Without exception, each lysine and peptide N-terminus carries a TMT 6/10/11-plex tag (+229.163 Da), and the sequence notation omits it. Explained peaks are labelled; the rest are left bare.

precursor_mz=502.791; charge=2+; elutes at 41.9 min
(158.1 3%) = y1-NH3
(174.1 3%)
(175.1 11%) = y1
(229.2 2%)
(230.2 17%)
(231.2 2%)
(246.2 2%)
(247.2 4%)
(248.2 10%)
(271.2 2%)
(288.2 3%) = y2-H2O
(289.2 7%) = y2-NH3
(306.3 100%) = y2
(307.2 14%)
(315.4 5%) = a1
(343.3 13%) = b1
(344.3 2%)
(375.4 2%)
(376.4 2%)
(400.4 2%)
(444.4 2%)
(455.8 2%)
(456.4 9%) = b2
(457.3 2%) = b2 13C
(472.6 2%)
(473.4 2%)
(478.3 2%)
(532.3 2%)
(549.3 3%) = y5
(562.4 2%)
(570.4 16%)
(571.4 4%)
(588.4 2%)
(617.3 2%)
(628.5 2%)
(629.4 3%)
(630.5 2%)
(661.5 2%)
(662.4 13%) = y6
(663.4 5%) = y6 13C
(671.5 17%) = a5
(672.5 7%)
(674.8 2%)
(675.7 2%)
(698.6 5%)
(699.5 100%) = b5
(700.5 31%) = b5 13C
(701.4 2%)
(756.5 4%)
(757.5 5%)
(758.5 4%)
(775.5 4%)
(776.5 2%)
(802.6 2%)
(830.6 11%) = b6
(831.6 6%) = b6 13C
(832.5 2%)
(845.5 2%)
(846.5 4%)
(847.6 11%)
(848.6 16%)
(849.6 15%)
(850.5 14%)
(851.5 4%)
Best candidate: IIGAN(+0.98)MR
How sure: 98%
PTMs: deamidation on N5 | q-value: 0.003 | Residues whose order the peaks leave open: G3-N5

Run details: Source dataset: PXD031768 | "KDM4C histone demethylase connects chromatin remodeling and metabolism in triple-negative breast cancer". Sample: Homo sapiens. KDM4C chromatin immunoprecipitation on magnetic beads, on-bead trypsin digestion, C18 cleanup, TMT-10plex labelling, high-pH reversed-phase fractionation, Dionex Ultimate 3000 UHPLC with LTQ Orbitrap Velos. Recorded for this sample: extract: KDM4C chromatin immunoprecipitation (RIME). The digestion used trypsin. Which instrument and fragmentation? LTQ Orbitrap Velos and CID. Low-resolution MS/MS; allow 0.5 m/z on fragment masses.